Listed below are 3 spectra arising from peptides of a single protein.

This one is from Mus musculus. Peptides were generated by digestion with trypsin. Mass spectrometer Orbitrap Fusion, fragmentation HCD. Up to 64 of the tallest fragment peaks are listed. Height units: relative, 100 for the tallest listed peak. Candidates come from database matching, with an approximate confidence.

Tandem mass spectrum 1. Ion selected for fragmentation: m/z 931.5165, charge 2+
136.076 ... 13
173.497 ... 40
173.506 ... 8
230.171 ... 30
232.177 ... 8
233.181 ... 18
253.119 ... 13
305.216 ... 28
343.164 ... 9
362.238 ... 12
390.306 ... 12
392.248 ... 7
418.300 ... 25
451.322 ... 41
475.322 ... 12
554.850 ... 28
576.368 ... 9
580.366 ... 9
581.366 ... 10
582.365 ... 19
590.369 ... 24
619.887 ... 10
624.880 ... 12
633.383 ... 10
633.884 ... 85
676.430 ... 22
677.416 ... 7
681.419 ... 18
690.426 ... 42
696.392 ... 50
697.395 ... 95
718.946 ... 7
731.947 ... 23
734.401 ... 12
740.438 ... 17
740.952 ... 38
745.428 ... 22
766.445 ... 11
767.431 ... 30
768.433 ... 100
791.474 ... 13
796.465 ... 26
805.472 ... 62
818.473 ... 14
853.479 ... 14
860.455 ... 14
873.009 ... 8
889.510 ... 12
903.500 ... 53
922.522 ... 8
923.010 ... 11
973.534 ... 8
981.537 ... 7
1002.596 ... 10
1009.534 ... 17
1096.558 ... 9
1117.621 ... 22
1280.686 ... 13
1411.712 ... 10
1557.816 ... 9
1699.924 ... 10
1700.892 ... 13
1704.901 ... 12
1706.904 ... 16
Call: (+304.21)-GITQNALDYMK(+304.21)
Certainty: 90%
Labelled peaks: y1 = 451.322; y2 = 582.365; y3 = 745.428; y4 = 860.455; y5 = 973.534; b1 = 362.238; b2 = 475.322; b3 = 576.368; b5 = 818.473; b6 = 889.510; b7 = 1002.596; b8 = 1117.621; b9 = 1280.686; precursor-H2O²⁺ = 922.522; precursor-NH3²⁺ = 923.010; imm. Y = 136.076; cleaved tag = 305.216

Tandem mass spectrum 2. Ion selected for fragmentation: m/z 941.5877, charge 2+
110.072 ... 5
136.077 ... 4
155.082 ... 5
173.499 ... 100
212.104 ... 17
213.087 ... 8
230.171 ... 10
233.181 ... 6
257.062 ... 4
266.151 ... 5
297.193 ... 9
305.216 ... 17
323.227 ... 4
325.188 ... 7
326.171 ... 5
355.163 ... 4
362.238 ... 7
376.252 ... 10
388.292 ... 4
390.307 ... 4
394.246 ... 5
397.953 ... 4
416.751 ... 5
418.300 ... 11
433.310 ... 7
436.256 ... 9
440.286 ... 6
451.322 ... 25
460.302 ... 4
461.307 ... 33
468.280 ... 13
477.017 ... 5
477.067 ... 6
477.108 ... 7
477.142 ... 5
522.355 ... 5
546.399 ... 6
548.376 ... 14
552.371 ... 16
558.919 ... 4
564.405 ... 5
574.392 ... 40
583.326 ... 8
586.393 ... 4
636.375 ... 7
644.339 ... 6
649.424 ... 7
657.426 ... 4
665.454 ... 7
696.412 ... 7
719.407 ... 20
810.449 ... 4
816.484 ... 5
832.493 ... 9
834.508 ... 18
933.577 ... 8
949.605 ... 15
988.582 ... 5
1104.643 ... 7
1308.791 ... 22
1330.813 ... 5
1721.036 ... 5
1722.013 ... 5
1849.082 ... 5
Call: (+304.21)-GVLPYVGNLITK(+304.21)
Certainty: 99%
Labelled peaks: y1 = 451.322; y2 = 552.371; y3 = 665.454; y6 = 949.605; y9 = 1308.791; b1 = 362.238; b2 = 461.307; b3 = 574.392; b5 = 834.508; b6 = 933.577; b8 = 1104.643; b10 = 1330.813; a2 = 433.310; a3 = 546.399; int(PYVGNL) = 644.339; imm. Y = 136.077; cleaved tag = 305.216

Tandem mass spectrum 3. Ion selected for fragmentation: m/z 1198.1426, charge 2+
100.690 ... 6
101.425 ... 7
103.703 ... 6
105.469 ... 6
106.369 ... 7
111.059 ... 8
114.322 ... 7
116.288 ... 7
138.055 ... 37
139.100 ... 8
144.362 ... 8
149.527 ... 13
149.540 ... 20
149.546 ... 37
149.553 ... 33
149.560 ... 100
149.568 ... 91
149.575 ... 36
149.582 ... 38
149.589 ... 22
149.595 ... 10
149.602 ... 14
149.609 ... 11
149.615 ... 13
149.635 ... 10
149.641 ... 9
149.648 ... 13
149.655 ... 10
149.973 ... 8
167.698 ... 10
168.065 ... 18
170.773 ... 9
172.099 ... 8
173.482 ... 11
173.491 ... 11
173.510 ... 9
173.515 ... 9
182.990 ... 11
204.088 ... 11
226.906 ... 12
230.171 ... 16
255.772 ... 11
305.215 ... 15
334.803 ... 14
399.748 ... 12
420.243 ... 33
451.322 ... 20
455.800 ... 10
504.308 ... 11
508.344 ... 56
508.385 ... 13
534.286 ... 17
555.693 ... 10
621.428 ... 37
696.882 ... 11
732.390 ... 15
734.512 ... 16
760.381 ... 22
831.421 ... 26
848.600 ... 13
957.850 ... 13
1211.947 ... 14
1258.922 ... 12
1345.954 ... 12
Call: (+304.21)-DNPEATQQMNDLIIGK(+304.21)
Certainty: 99%
Labelled peaks: y1 = 451.322; y2 = 508.344; y3 = 621.428; y4 = 734.512; b1 = 420.243; b2 = 534.286; b4 = 760.381; b5 = 831.421; a4 = 732.390; cleaved tag = 305.215

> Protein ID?
E3 ubiquitin-protein ligase UBR4 (Ubr4, A2AN08).